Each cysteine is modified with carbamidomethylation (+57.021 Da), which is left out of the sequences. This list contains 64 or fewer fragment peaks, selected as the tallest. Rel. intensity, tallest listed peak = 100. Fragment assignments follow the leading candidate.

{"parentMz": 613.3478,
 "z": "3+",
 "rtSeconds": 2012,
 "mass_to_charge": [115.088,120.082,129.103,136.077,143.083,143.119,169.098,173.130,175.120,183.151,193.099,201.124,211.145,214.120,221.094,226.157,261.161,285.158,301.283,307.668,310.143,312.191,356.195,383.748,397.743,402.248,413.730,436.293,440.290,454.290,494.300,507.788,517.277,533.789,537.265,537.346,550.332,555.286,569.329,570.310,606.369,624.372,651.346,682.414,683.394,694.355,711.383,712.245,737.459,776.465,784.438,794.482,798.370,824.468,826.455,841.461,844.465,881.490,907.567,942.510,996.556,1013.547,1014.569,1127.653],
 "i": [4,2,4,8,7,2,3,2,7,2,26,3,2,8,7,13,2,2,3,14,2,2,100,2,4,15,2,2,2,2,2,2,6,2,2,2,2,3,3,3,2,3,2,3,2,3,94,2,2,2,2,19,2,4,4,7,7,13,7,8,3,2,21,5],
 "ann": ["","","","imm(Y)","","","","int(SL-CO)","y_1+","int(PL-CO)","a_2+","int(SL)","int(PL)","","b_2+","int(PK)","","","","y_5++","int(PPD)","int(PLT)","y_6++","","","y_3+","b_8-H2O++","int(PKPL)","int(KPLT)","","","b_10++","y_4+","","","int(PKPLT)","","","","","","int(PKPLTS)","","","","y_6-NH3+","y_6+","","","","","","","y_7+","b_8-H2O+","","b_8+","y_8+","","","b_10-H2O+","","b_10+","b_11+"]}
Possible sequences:
1. GYPKPLTSLGLPPDVQR - 0.99
Modifications: none
Formula: C84H136N22O24
Monoisotopic mass: 1837.0098 Da
Intensity explained: 75%
Cleavages seen: 9 of 16
Protein: 72 kDa type IV collagenase (MMP2, P08253)
Residues: 551-567
Protein's organism: Homo sapiens
Order not shown by the fragments: G1-Y2, P3-S8, V15-Q16
Probable co-eluting peptide: AAAATGTIFTFR (2+), giving b_2+ 143.083, b_3+ 214.120, b_4+ 285.158, y_4+ 570.310, y_5+ 683.394, y_6+ 784.438, y_7+ 841.461, y_8+ 942.510, y_9+ 1013.547

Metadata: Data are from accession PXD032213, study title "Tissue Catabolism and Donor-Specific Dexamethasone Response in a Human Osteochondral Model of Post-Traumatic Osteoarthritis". Organism(s): Homo sapiens. Sample details: material: explant culture medium; clinical group: normal (Collins grade 0-1); treatment: mechanical injury + TNF-alpha/IL-6/sIL-6R; dose: 60% strain impact; 25 ng/mL TNF-alpha + 50 ng/mL IL-6 + 250 ng/mL sIL-6R; time: pooled medium days 3-21; medium: low-glucose phenol red-free DMEM. Cleaved with trypsin. MS instrument: Q Exactive HF-X | fragmentation: HCD.